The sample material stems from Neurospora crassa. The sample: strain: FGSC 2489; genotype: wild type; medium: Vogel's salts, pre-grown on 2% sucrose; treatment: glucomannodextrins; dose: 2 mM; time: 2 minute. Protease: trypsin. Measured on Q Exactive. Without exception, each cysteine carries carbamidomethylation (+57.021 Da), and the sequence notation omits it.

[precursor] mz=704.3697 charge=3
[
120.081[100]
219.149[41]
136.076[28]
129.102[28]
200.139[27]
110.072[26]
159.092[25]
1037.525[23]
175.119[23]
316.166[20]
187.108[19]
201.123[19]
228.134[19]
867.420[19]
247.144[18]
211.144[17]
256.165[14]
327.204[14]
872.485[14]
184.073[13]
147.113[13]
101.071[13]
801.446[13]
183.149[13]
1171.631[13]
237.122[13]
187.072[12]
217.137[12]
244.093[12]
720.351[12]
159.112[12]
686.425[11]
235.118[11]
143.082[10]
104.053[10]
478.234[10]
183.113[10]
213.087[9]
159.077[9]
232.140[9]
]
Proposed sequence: VFSVVWDQLGIFSGGEDKK
Match probability: 90%
PTMs: none; Chemical formula: C98H147N23O29; Theoretical neutral mass: 2110.0735 Da; Precursor error: +6.5 ppm; Intensity explained: 47%; Backbone bonds with an ion: 5 of 18; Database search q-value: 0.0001; From protein: Ribosome biogenesis protein ytm1 (ytm1, Q9C2I5); Precursor neutral mass: 2110.087 Da
Fragment ions: 120.08: immonium F | 219.15: a_2 | 129.10: y_1-H2O | 159.09: immonium W | 1037.53: y_10 | 316.17: b_3-H2O | 187.11: y_3-NH3²⁺ | 867.42: y_8 | 247.14: b_2 | 147.11: y_1 | 101.07: immonium Q | 244.09: GGE internal | 720.35: y_7